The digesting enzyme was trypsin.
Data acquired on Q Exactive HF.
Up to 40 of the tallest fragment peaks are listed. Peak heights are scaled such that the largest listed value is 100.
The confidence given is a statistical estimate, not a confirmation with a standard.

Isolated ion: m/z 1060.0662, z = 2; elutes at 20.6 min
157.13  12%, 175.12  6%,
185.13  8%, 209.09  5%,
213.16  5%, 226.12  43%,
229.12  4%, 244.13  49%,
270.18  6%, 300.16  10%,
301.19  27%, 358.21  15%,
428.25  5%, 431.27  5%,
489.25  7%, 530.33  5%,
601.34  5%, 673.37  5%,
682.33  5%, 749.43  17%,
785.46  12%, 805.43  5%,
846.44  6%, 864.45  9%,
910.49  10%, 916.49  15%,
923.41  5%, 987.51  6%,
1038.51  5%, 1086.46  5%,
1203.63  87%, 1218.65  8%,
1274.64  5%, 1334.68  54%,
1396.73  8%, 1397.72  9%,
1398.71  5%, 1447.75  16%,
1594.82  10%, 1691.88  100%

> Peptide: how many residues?
19 residues.

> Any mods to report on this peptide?
The answer is no.

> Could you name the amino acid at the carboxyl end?
Arginine, i.e. R.

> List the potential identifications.
AIDKPFIMPIEDVFSIAGR, 99%

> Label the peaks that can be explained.
157.13 is a2+ | 175.12 is y1+ | 185.13 is b2+ | 229.12 is internal ID | 244.13 is internal DK | 300.16 is b3+ | 358.21 is internal PFI | 428.25 is b4+ | 489.25 is internal PFIM | 749.43 is y7+ | 785.46 is b7+ | 846.44 is y15++ | 864.45 is y8+ | 910.49 is y16++ | 916.49 is b8+ | 1203.63 is y11+ | 1334.68 is y12+ | 1447.75 is y13+ | 1594.82 is y14+ | 1691.88 is y15+

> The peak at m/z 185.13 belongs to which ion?
m/z 185.13 corresponds to b2+, i.e. the first 2 residues (AI), charge 1+.

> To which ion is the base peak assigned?
You are looking at y15+ at m/z 1691.88, which corresponds to the last 15 residues (PFIMPIEDVFSIAGR), charge 1+.

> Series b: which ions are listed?
b2, b3, b4, b7 and b8.

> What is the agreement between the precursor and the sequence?
Taking 1060.0665 as the calculated m/z, the error equals -0.2 ppm.